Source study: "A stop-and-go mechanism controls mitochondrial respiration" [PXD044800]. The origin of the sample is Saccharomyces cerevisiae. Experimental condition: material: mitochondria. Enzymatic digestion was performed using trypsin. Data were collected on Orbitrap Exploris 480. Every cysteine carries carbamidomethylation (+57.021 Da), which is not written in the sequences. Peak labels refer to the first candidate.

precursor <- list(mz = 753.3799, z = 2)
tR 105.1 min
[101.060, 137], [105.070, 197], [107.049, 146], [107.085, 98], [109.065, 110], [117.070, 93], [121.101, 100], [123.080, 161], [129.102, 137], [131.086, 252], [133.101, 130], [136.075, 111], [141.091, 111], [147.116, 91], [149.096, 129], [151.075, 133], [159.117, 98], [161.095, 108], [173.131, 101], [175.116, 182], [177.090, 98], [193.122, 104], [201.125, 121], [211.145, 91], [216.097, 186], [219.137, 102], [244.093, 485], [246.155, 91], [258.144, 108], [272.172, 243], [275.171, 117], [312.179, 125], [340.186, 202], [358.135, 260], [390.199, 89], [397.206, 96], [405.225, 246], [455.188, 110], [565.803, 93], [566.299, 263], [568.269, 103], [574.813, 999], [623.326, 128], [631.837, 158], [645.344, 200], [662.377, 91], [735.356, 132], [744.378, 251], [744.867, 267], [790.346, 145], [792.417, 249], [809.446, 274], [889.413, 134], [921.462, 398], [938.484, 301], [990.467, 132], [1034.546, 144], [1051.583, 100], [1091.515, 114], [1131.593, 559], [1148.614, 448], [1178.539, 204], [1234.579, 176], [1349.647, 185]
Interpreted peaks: 175.116 = y1 | 272.172 = y2 | 662.377 = y5 | 809.446 = y6 | 405.225 = y6 2+ | 938.484 = y7 | 1051.583 = y8 | 1148.614 = y9 | 574.813 = y9 2+ | 631.837 = y10 2+ | 244.093 = b3 | 358.135 = b4 | 455.188 = b5 | 568.269 = b6 | 1234.579 = b11 | 645.344 = y5-NH3 | 792.417 = y6-NH3 | 921.462 = y7-NH3 | 1034.546 = y8-NH3 | 1131.593 = y9-NH3 | 565.803 = y9-H2O 2+ | 566.299 = y9-NH3 2+ | 623.326 = y10-NH3 2+ | 216.097 = a3 | 744.378 = parent-H2O 2+ | 744.867 = parent-NH3 2+ | 211.145 = internal PL | 340.186 = internal PLE | 390.199 = internal LEF | 136.075 = immonium Y
Suggested sequence: [Formyl]-SGANPLEFYARPR
Confidence: 85%
Molecular formula: C67H100N20O20; Theoretical neutral mass: 1504.7423 Da; Share of listed intensity explained: 63%; Protein: Small ribosomal subunit protein bS18m (RSM18, P40033); Position in protein: 85-97; Protein's organism: Saccharomyces cerevisiae